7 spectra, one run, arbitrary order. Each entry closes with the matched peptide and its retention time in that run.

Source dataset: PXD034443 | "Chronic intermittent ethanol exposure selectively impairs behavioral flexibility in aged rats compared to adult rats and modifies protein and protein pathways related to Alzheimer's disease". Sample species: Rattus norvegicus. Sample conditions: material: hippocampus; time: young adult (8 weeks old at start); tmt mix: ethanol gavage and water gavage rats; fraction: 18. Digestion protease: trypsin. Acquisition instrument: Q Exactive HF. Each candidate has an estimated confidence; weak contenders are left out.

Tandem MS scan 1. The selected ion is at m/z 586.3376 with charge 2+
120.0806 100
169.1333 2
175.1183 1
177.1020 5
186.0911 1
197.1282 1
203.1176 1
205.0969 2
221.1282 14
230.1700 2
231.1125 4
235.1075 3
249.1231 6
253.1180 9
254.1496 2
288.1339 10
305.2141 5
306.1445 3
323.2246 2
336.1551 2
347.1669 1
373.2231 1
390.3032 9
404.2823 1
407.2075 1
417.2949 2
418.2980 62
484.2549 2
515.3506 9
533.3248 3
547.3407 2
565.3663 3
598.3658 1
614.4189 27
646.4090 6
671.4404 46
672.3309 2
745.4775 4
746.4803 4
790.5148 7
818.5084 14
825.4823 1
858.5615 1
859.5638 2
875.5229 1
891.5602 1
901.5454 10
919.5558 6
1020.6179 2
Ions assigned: y2 +FS 253.1180, b1 +[+304.2071]-L 418.2980, b2 +P 515.3506, b3 +V 614.4189, b4 +G 671.4404, b5 +F 818.5084, b6 +T 919.5558, y2-H2O 235.1075, y3-H2O 336.1551, b6-H2O 901.5454, a1 390.3032, a5 790.5148, a6 891.5602, int PV-CO 169.1333, int GF-CO 177.1020, int PV 197.1282, int GF 205.0969, int FT-CO 221.1282, int FT-H2O 231.1125, int FT 249.1231, int PVG 254.1496, int GFT-H2O 288.1339, int GFT 306.1445, imm(F) 120.0806, intact tag 305.2141
Leading candidate: [+304.2071]-LPVGFTFS
Assignment confidence: 98%
Lower-ranked matches: none
RT (min): 100.1

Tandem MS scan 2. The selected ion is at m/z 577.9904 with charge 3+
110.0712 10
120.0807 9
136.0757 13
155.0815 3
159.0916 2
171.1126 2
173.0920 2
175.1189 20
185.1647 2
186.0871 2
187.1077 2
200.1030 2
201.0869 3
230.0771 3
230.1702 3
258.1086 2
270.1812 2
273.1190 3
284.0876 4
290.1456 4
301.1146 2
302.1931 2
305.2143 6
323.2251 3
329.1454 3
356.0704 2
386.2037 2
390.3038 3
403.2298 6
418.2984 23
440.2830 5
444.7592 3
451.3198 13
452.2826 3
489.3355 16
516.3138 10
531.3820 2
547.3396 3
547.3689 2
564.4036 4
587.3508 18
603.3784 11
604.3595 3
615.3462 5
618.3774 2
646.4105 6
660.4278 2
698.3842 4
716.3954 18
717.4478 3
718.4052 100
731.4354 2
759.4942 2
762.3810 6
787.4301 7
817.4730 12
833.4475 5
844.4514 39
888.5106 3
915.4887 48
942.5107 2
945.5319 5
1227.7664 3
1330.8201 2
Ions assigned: y1 +R 175.1189, y2 +D 290.1456, y3 +L 403.2298, y4 +L 516.3138, y5 +A 587.3508, y6 +E 716.3954, y7 +A 787.4301, y8 +G 844.4514, y9 +A 915.4887, b1 +[+304.2071]-L 418.2984, b2 +A 489.3355, b3 +N 603.3784, b4 +D 718.4052, b5 +V 817.4730, b6 +A 888.5106, b7 +G 945.5319, y2-NH3 273.1190, y3-NH3 386.2037, y6-H2O 698.3842, a1 390.3038, int VA 171.1126, int AE-CO 173.0920, int AN 186.0871, int AGA 200.1030, int AE 201.0869, int ND 230.0771, int GAE 258.1086, int AND 301.1146, int NDV 329.1454, intact tag 305.2143
Leading candidate: [+304.2071]-LANDVAGAEALLDR
Assignment confidence: 99%
Lower-ranked matches: none
RT (min): 83.2

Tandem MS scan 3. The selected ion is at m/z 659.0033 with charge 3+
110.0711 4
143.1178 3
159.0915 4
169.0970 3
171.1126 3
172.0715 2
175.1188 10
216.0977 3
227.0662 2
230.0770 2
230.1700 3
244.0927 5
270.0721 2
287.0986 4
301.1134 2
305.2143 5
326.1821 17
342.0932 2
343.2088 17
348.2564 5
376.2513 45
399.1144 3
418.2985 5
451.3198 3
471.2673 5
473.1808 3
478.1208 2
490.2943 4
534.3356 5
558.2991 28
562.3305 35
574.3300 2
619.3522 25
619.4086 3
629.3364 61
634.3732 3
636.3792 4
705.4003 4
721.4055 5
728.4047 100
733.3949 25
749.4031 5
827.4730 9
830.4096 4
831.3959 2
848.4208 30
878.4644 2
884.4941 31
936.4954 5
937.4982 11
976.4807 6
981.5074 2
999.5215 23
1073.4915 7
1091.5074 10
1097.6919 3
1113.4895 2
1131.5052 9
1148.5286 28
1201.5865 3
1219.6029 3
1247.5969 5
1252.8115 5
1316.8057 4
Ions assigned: y1 +R 175.1188, y3 +PA 343.2088, y4 +Q 471.2673, y5 +S 558.2991, y6 +A 629.3364, y7 +V 728.4047, y8 +V 827.4730, y9 +G 884.4941, y10 +D 999.5215, b1 +[+304.2071]-A 376.2513, b2 +W 562.3305, b3 +G 619.3522, b4 +N 733.3949, b5 +N[+0.9840] 848.4208, b6 +Q 976.4807, b7 +D 1091.5074, b8 +G 1148.5286, b9 +V 1247.5969, y3-NH3 326.1821, y10-H2O 981.5074, b5-H2O 830.4096, b5-NH3 831.3959, b7-H2O 1073.4915, b8-NH3 1131.5052, a1 348.2564, a2 534.3356, a4 705.4003, a9 1219.6029, int VA-CO 143.1178, int PA 169.0970, int VA 171.1126, int GN 172.0715, int SQ 216.0977, int NN[+0.9840] 230.0770, int N[+0.9840]Q 244.0927, int GNN[+0.9840] 287.0986, int QDG 301.1134, int WGNN[+0.9840] 473.1808, imm(W) 159.0915, intact tag 305.2143
Leading candidate: [+304.2071]-AWGNN[+0.9840]QDGVVASQPAR
Assignment confidence: 98%
Lower-ranked matches: none
RT (min): 48.3

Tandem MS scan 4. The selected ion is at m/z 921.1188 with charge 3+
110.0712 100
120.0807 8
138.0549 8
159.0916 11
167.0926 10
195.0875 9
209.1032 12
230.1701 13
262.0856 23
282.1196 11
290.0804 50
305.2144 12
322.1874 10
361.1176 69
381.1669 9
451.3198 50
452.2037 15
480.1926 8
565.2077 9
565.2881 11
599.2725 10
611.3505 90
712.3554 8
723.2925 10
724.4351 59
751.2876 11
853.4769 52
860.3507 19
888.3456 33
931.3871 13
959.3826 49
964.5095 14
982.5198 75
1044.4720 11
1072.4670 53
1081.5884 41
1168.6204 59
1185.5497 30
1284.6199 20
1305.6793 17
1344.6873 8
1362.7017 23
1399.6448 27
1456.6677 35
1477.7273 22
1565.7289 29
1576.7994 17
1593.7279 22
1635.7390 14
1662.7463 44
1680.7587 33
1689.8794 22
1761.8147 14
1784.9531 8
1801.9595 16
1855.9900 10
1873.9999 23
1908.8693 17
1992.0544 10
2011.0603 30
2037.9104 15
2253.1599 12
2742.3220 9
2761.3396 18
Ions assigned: y1 +K[+304.2071] 451.3198, y2 +C[+57.0215] 611.3505, y3 +L 724.4351, y4 +E 853.4769, y5 +E 982.5198, y6 +V 1081.5884, y7 +S 1168.6204, y8 +H 1305.6793, y9 +G 1362.7017, y10 +D 1477.7273, y11 +V 1576.7994, y12 +I 1689.8794, y14 +AI 1873.9999, y15 +H 2011.0603, b2 +C[+57.0215]E 290.0804, b3 +A 361.1176, b5 +FG 565.2077, b6 +W 751.2876, b7 +H 888.3456, b8 +A 959.3826, b8^2+ 480.1926, b9 +I 1072.4670, b10 +I 1185.5497, b11 +V 1284.6199, b12 +D 1399.6448, b13 +G 1456.6677, b14 +H 1593.7279, b15 +S 1680.7587, b17 +VE 1908.8693, b18 +E 2037.9104, y5-H2O 964.5095, y9-H2O 1344.6873, y13-H2O 1784.9531, y14-H2O 1855.9900, b15-H2O 1662.7463, b16-H2O 1761.8147, a2 262.0856, a6 723.2925, a7 860.3507, a8 931.3871, a9 1044.4720, a14 1565.7289, p 2761.3396, int GH-CO 167.0926, int GH 195.0875, int HA 209.1032, int GHS 282.1196, int HAI 322.1874, int GWH 381.1669, int GWHA 452.2037, imm(H) 110.0712, imm(F) 120.0807, imm(W) 159.0916, intact tag 305.2144
Leading candidate: C[+57.0215]EAFGWHAIIVDGHSVEELC[+57.0215]K[+304.2071]
Assignment confidence: 99%
Lower-ranked matches: none
RT (min): 69.6

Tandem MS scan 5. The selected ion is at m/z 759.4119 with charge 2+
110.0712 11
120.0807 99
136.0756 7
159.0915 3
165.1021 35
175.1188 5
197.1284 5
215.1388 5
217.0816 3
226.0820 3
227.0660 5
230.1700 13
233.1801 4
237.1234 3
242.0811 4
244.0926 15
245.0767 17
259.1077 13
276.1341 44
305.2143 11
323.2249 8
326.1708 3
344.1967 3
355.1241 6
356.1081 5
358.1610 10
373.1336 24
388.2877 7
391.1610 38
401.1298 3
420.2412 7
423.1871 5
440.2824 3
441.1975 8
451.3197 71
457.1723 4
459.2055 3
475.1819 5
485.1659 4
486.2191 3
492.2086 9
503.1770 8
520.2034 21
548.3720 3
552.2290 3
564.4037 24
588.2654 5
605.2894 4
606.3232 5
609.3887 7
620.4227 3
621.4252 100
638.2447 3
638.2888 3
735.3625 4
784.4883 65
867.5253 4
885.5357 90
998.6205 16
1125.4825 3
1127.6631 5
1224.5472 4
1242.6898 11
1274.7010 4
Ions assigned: y1 +K[+304.2071] 451.3197, y2 +L 564.4037, y3 +G 621.4252, y4 +Y 784.4883, y5 +T 885.5357, y6 +I 998.6205, y7 +E 1127.6631, y8 +D 1242.6898, b2 +FQ 276.1341, b3 +D 391.1610, b4 +E 520.2034, y5-H2O 867.5253, b2-NH3 259.1077, b4-NH3 503.1770, a4 492.2086, int IT-H2O 197.1284, int IT 215.1388, int DE-CO 217.0816, int DE-H2O 227.0660, int QD 244.0926, int DE 245.0767, int QDE-H2O 355.1241, int DEI 358.1610, int QDE 373.1336, int DEIT 459.2055, int QDEI 486.2191, imm(F) 120.0807, imm(Y) 136.0756, intact tag 305.2143
Leading candidate: FQDEITYGLK[+304.2071]
Assignment confidence: 99%
Lower-ranked matches: none
RT (min): 62.4

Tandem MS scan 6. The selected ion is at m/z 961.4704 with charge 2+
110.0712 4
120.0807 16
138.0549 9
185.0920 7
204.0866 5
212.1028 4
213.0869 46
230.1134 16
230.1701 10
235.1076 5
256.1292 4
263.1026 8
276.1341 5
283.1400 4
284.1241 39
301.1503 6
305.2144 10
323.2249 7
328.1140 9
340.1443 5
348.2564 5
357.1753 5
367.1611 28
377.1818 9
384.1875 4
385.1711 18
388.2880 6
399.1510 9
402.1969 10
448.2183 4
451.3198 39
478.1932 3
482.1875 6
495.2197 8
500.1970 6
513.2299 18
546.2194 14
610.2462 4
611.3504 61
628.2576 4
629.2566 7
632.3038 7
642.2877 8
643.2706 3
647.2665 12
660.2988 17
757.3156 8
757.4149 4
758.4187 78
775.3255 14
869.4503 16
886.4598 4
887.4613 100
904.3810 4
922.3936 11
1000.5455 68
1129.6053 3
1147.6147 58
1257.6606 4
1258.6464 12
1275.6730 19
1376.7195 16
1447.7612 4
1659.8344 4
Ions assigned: y1 +K[+304.2071] 451.3198, y2 +C[+57.0215] 611.3504, y3 +F 758.4187, y4 +E 887.4613, y5 +I 1000.5455, y6 +F 1147.6147, y7 +Q 1275.6730, y8 +T 1376.7195, y9 +A 1447.7612, y11 +PD 1659.8344, b2 +FD 263.1026, b5 +PDA 546.2194, b6 +T 647.2665, b7 +Q 775.3255, b8 +F 922.3936, y4-H2O 869.4503, y6-H2O 1129.6053, y7-H2O 1257.6606, y7-NH3 1258.6464, b6-H2O 629.2566, b7-H2O 757.3156, b8-H2O 904.3810, a2 235.1076, int DP-CO 185.0920, int TQ-H2O 212.1028, int DP 213.0869, int TQ 230.1134, int QF 276.1341, int ATQ-H2O 283.1400, int PDA 284.1241, int ATQ 301.1503, int DPD 328.1140, int TQF 377.1818, int PDAT 385.1711, int DPDA 399.1510, int ATQF 448.2183, int PDATQ 513.2299, int PDATQF 660.2988, imm(F) 120.0807, intact tag 305.2144
Leading candidate: FDPDATQFIEFC[+57.0215]K[+304.2071]
Assignment confidence: 99%
Lower-ranked matches: none
RT (min): 82.8

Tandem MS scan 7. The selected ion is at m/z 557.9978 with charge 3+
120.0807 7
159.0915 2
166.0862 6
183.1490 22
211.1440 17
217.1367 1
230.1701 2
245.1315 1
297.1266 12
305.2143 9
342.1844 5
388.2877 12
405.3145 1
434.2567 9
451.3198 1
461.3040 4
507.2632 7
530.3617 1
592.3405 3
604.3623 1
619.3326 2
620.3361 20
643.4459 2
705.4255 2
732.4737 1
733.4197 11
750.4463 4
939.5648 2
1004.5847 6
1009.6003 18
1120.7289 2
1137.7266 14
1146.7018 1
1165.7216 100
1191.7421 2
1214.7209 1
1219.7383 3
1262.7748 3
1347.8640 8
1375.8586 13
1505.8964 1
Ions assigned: y1 +F 166.0862, y2 +M 297.1266, y4 +PI 507.2632, y5 +K[+304.2071] 939.5648, b1 +[+304.2071]-E 434.2567, b2 +W 620.3361, b3 +I 733.4197, b4 +K[+304.2071] 1165.7216, b5 +P 1262.7748, b6 +I 1375.8586, a2 592.3405, a3 705.4255, a4 1137.7266, a6 1347.8640, int PI-CO 183.1490, int PI 211.1440, int IM-CO 217.1367, int IM 245.1315, int PIM 342.1844, int K[+304.2071]P 530.3617, int IK[+304.2071]P 643.4459, int WIK[+304.2071] 732.4737, imm(F) 120.0807, imm(W) 159.0915, intact tag 305.2143
Leading candidate: [+304.2071]-EWIK[+304.2071]PIMF
Assignment confidence: 99%
Lower-ranked matches: none
RT (min): 93.6